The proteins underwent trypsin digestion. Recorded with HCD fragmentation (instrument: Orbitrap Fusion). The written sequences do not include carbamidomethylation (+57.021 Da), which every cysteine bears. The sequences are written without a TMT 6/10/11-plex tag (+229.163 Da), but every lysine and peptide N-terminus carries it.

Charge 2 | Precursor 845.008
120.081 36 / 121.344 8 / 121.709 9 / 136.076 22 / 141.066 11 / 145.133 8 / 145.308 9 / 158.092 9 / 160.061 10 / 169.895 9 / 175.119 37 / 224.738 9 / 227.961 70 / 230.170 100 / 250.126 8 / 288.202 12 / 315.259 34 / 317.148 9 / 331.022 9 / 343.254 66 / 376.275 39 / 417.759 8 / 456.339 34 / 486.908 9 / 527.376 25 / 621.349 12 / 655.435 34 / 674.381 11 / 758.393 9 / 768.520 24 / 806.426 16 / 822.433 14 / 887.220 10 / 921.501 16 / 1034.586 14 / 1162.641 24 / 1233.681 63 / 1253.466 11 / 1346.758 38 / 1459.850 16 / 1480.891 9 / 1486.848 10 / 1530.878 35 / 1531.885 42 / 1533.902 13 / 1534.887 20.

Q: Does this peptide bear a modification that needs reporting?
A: No, there is none to report.

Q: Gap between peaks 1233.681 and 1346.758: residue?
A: The spacing of 113.077 matches leucine or isoleucine (L/I), whose residue mass is 113.084.

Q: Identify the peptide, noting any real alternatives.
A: LIAQIVSSTTASLR [firm]

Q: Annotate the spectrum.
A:
158.092,y1-NH3
175.119,y1
230.170,tag ion
288.202,y2
315.259,a1
343.254,b1
456.339,b2
527.376,b3
655.435,b4
768.520,b5
822.433,y8
921.501,y9
1034.586,y10
1162.641,y11
1233.681,y12
1346.758,y13

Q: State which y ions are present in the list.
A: y1, y2, y8, y9, y10, y11, y12 and y13.

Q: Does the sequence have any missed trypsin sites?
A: No site was missed.

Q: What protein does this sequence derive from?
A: Tubulin alpha-4 chain (alphaTub67C, P06606), residues 241 to 254.